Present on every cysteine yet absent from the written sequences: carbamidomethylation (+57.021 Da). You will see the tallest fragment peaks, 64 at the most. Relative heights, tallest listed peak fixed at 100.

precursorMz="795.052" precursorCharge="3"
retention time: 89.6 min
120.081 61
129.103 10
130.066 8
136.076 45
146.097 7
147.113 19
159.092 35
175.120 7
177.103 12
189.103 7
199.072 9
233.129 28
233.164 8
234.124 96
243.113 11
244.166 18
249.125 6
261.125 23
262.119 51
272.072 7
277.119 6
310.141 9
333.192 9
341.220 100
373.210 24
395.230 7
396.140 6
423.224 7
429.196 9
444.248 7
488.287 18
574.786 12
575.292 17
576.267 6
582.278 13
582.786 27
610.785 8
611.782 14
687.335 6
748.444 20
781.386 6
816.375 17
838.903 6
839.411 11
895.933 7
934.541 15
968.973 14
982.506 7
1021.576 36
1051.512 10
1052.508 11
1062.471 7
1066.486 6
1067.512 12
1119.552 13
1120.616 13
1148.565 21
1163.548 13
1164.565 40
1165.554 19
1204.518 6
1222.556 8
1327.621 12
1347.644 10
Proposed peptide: [+26.0157]-FSWFIDDVEVHTAQTHAPEK
Posterior probability: 60%
Observed mass: 2382.134 Da
Interpreted peaks: 147.113 y(1), 373.210 y(3), 444.248 y(4), 982.506 y(9), 1119.552 y(10), 781.386 y(14)++, 838.903 y(15)++, 968.973 y(17)++, 261.125 b(2), 129.103 y(1)-H2O, 130.066 y(2)-NH3++, 243.113 b(2)-H2O, 429.196 b(3)-H2O, 576.267 b(4)-H2O, 146.097 a(1), 233.129 a(2), 120.081 imm F, 159.092 imm W, 839.411 y(15)++ isotope

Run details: The sample comes from Homo sapiens. Conditions of this sample: strain: HEK293T; material: cell lysate; genotype: overexpression of Flag-GPX4; extract: anti-Flag immunoprecipitation. The proteins underwent trypsin digestion. Fragment spectra were generated by HCD and measured on LTQ Orbitrap.